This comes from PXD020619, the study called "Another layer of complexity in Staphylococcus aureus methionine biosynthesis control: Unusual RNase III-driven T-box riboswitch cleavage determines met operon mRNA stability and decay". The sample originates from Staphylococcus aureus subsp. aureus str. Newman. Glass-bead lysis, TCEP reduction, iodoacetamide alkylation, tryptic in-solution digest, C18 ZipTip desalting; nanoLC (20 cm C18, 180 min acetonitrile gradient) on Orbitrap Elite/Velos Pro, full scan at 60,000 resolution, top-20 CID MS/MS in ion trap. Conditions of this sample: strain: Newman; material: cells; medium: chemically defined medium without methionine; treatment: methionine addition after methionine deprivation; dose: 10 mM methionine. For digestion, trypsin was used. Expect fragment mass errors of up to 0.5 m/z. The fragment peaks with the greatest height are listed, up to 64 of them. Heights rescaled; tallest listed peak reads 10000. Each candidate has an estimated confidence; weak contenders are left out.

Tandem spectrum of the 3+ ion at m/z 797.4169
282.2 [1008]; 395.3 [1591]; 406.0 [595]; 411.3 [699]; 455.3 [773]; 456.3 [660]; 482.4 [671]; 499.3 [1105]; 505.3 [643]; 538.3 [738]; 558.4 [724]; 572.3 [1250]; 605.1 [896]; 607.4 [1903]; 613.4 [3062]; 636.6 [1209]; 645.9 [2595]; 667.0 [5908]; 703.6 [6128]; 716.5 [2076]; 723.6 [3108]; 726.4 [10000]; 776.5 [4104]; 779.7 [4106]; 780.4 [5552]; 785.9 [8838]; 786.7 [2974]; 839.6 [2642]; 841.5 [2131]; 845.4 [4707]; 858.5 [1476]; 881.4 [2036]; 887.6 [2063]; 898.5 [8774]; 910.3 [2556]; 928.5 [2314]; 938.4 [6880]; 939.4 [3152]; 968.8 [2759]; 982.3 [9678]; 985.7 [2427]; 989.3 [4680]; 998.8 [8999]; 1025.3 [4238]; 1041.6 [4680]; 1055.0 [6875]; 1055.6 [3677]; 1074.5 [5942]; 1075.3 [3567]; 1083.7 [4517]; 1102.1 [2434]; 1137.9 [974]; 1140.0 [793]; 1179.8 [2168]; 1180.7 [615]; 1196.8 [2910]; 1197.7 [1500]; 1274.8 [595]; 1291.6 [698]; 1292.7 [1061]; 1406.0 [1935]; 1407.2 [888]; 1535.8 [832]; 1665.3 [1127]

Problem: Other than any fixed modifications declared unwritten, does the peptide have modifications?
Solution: Yes. On the peptide: a heavy SILAC label on R22.

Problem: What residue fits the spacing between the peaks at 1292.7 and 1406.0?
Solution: Gap 113.3: leucine or isoleucine (L/I), residue mass 113.1.

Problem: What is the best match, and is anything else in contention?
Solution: GYNAVNQIVGYLLSGDPAYIPR[+10.0083], probability 99%

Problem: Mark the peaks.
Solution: y2 = 282.2; y3 = 395.3; b4 = 406.0; b5 = 505.3; y4 = 558.4; b13^2 = 703.6; y13^2 = 716.5; y6 = 726.4; y7 = 841.5; b17^2 or y8-NH3 = 881.4; y8 = 898.5; y9 = 985.7; b19^2 = 998.8; b20^2 = 1055.0; b11 = 1179.8; b11 13C = 1180.7; b12-H2O = 1274.8; b12 = 1292.7; b13 = 1406.0